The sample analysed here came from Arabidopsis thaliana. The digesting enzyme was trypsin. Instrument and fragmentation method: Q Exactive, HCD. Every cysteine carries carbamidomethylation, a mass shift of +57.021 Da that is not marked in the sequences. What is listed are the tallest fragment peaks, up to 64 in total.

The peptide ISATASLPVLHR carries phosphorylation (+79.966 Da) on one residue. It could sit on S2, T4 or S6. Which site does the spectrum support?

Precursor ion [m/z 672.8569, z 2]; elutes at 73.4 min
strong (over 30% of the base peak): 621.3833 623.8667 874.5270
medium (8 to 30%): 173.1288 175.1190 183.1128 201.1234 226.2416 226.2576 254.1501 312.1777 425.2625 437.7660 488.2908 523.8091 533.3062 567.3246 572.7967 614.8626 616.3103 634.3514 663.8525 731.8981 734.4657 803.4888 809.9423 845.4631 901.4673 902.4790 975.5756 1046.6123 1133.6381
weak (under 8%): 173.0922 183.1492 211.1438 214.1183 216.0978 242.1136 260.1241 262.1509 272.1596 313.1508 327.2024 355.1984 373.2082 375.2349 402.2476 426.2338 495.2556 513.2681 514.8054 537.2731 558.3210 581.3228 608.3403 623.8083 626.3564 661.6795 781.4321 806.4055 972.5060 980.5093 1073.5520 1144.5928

The modification sits at S6, so the peptide is ISATAS(+79.97)LPVLHR. Localization to S6 is in line with b4 at 373.2082, y7 at 901.4673 and y8 at 972.5060; localization to T4 is not. The observation of b2 at 201.1234, y10^2 at 572.7967 and y7 at 901.4673 is consistent with S6 and inconsistent with S2.

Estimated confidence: 0.99
Annotation:
ion	m/z
int AT	173.0922
a2	173.1288
y1	175.1190
b2-H2O	183.1128
int LP-CO	183.1492
b2	201.1234
int LP	211.1438
int SAT-H2O	242.1136
b3-H2O	254.1501
int SAT	260.1241
b3	272.1596
y2	312.1777
b4-H2O	355.1984
b4	373.2082
y7-H3PO4^2	402.2476
y3	425.2625
b5-H2O	426.2338
y8-H3PO4^2	437.7660
y9-H3PO4^2	488.2908
b6-H3PO4	513.2681
y10-H3PO4^2	523.8091
y9^2	537.2731
y11-H3PO4^2	567.3246
y10^2	572.7967
y11^2	616.3103
y5	621.3833
precursor-H3PO4^2	623.8667
b7-H3PO4	626.3564
precursor-H2O^2	663.8525
y6	734.4657
y7-H3PO4	803.4888
y8-H3PO4	874.5270
y7	901.4673
y8	972.5060
y9-H3PO4	975.5756
y10-H3PO4	1046.6123
y9	1073.5520
y11-H3PO4	1133.6381
y10	1144.5928